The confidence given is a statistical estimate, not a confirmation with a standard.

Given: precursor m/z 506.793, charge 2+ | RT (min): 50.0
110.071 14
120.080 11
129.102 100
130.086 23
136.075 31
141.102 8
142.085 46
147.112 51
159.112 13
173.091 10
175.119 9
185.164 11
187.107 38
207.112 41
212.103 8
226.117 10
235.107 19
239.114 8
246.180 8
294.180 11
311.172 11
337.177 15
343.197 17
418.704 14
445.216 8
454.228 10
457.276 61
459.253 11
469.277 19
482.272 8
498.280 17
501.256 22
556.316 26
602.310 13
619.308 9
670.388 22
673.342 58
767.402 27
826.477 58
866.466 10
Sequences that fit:
1. K(+58.01)GVNVPNVK (moderate)
Peak annotations:
129.10  y1-H2O+
130.09  y1-NH3+
147.11  y1+
159.11  a1+
226.12  b2-H2O+
246.18  y2+
311.17  int NVP
343.20  b3+
457.28  y4+
498.28  p-NH3++
556.32  b5+
670.39  y6+
767.40  b7+
826.48  y8+
866.47  b8+

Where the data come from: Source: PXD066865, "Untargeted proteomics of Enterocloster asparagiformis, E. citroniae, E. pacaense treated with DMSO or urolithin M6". Enzyme used for proteolysis: trypsin. Measurements were performed with Orbitrap Fusion as the instrument.